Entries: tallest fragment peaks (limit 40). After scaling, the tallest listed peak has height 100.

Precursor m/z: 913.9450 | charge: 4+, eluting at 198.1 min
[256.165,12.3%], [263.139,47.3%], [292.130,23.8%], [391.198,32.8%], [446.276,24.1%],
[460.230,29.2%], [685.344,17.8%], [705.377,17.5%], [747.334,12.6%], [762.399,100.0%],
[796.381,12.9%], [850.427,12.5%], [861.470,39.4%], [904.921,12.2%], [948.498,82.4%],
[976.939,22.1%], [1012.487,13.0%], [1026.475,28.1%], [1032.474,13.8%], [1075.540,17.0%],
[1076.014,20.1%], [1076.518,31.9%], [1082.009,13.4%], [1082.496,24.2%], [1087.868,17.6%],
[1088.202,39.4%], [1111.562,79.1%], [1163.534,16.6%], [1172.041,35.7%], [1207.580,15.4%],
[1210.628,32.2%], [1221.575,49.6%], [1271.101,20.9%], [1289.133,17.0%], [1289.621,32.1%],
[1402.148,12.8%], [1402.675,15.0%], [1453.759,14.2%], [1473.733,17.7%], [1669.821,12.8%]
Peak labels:
ion	m/z
y3 +WLK	446.276
y5 +MQ	705.377
y6 +G	762.399
y7 +V	861.470
y8 +S	948.498
y9 +Y	1111.562
y10 +V	1210.628
y13 +SGV	1453.759
y15 +TD	1669.821
y23(2+)	1289.133
y29(3+)	1087.868
b2 +VY	263.139
b3 +Q	391.198
b7	850.427
b9 +PQ	1075.540
b21(2+)	1172.041
b22(2+) +V	1221.575
b23(2+) +V	1271.101
b21-NH3(2+)	1163.534
internal-GVV	256.165
internal-YQ	292.130
internal-PQPH	460.230
internal-PQPHPQ	685.344
y29(3+) M+1	1088.202
Peptide: VYQPQPHPQPPPYGHC(cam)VTDSGVVYSVGMQWLK as its M+1 isotope (prob. 0.90)
Molecular formula: C167H243N43O46S2
Intensity explained: 73%
Bonds covered: 14 of 31
Neutral mass: 3651.751 Da (M+1 peak)

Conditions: Species of origin: Homo sapiens. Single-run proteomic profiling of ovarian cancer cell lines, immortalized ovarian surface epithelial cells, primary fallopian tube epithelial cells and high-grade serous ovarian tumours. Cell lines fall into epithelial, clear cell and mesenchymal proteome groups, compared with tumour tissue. Sample details: material: high-grade serous ovarian tumour tissue; clinical group: high-grade serous ovarian cancer. The peptide ions were fragmented by HCD.